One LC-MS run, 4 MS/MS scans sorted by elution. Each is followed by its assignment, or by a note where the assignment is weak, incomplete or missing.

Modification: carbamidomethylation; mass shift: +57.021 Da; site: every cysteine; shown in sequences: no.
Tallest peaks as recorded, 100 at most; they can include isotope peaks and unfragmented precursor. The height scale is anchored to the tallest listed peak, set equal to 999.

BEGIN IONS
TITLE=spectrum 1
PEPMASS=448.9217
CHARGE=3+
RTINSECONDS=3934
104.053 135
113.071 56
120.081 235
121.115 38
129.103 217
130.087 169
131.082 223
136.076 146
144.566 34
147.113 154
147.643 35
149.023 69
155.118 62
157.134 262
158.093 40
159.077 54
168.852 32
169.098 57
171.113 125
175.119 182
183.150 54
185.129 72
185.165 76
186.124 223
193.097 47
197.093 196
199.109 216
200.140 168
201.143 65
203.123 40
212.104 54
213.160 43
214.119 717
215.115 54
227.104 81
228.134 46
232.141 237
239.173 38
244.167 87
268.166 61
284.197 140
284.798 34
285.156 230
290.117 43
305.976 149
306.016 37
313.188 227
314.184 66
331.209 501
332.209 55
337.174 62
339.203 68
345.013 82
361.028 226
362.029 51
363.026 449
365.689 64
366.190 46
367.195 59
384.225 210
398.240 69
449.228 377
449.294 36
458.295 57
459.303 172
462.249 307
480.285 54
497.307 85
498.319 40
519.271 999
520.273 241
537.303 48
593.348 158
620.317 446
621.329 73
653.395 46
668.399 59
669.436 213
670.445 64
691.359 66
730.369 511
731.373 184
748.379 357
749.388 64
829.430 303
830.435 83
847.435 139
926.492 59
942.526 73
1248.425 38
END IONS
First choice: VNVAIVGATGMVGR selected as M+1, probability 0.99
Order not fixed by the main ion series: V1-N2
Ion assignments: 519.27 y5, 214.12 b2, 730.37 y8-H2O, 331.21 y3, 620.32 y6, 748.38 y8, 462.25 y4, 829.43 y9-H2O, 157.13 int. AI-CO, 520.27 y5 iso1, 232.14 y2, 285.16 int. NVA, 313.19 b3, 186.12 a2, 131.08 int. TG-CO, 384.23 b4, 197.09 b2-NH3, 731.37 y8-H2O iso1, 175.12 y1, 284.20 int. VAI, 847.44 y9, 104.05 immonium M, 171.11 int. VA, 497.31 b5, 830.44 y9-H2O iso1, 185.17 int. IV-CO, 942.53 y10-H2O, 185.13 int. AI, 398.24 int. NVAI, 691.36 y7, 314.18 y3-NH3, 365.69 y8-H2O++, 749.39 y8 iso1, 337.17 y7-H2O++, 367.20 b4-NH3, 332.21 y3 iso1, 480.29 b5-NH3, 159.08 int. TG, 215.12 y2-NH3, 228.13 int. VGA, 366.19 y8-H2O++ iso1, 653.40 b7, 213.16 int. IV, 290.12 int. TGM, 158.09 y1-NH3

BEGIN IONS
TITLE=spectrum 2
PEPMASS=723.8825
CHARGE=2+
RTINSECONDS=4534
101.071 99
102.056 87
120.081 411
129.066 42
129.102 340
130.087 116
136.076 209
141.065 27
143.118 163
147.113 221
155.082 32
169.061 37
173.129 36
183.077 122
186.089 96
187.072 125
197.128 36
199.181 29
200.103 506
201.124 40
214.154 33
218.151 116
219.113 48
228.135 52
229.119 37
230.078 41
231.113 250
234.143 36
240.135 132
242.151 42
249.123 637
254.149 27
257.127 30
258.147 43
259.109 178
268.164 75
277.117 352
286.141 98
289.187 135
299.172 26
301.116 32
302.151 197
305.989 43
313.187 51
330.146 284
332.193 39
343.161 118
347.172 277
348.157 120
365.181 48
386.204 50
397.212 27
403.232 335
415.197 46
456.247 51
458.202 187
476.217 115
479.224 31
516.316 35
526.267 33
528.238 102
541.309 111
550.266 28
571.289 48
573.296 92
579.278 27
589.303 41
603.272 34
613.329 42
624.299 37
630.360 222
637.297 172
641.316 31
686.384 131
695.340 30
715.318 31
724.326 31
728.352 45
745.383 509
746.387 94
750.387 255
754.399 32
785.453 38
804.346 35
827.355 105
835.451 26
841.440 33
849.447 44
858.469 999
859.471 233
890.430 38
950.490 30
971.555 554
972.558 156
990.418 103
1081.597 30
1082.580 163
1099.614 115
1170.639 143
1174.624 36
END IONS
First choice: EFAQILN(+0.98)NINAAK, probability 0.98
Order not fixed by the main ion series: E1-F2
Ion assignments: 858.47 y8, 249.12 a2, 971.56 y9, 745.38 y7, 200.10 int. AQ, 120.08 immonium F, 277.12 b2, 129.10 y1-H2O, 403.23 y4, 330.15 b3-H2O, 347.17 int. FAQ, 859.47 y8 iso1, 630.36 y6, 147.11 y1, 458.20 b4-H2O, 259.11 b2-H2O, 1082.58 y10-NH3, 972.56 y9 iso1, 1170.64 y11, 289.19 y3, 348.16 b3, 343.16 int. LN(+0.98)N, 130.09 y1-NH3, 218.15 y2, 476.22 b4, 1099.61 y10, 101.07 immonium Q, 186.09 int. NA, 746.39 y7 iso1, 102.06 a1, 228.14 int. NI, 456.25 int. ILN(+0.98)N, 313.19 int. AQI, 386.20 y4-NH3, 571.29 b5-H2O, 219.11 int. FA, 728.35 y7-NH3, 613.33 y6-NH3, 242.15 int. QI, 230.08 int. N(+0.98)N, 589.30 b5, 201.12 y2-NH3, 229.12 int. LN(+0.98), 516.32 y5, 214.15 int. QI-CO, 841.44 y8-NH3, 257.13 int. NAA, 299.17 int. INA

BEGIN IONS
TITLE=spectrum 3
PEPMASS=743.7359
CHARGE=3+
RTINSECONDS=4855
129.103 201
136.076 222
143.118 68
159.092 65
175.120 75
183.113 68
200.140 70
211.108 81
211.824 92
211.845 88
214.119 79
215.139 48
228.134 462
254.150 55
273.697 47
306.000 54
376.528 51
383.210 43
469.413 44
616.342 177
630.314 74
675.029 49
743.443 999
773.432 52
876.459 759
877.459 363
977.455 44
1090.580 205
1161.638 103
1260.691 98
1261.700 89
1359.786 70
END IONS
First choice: LNIN(+0.98)GENIVVATLPYPSEKR selected as M+1, probability 0.75; alternatively LNINGEN(+0.98)IVVATLPYPSEKR selected as M+1, probability 0.15
Ion assignments under the best match: 876.46 y7, 228.13 b2, 877.46 y7 iso1, 136.08 immonium Y, 1090.58 y9, 616.34 y5, 1161.64 y10, 1260.69 y11, 1261.70 y11 iso1, 211.11 b2-NH3, 175.12 y1, 1359.79 y12, 200.14 a2, 215.14 int. TL

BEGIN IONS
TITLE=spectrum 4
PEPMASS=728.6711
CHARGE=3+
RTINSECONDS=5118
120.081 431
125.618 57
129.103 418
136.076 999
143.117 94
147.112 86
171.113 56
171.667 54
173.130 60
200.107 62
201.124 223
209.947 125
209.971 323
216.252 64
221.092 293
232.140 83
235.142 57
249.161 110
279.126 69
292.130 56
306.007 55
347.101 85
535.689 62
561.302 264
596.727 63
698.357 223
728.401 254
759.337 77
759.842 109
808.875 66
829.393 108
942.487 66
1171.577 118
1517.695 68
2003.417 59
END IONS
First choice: YGAGAFVCGEGTALMHSIEGR selected as M+1, probability 0.99
Order not fixed by the main ion series: Y1-G2, G4-F6, C8-E10, G11-A13, S17-E19, G20-R21
Ion assignments: 136.08 immonium Y, 120.08 immonium F, 221.09 b2, 561.30 y5, 201.12 int. SI, 698.36 y6, 1171.58 y11, 759.84 y14++ iso1, 829.39 y7, 347.10 int. CGE, 232.14 y2, 759.34 y14++, 1517.70 y14, 808.88 y15++, 942.49 y8, 173.13 int. SI-CO, 292.13 b3

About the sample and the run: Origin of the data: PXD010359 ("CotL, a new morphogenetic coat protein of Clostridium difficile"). The origin of the sample is Clostridioides difficile 630. Enzymatic digestion was performed using trypsin. Spectra were acquired by HCD fragmentation; the instrument was Q Exactive HF.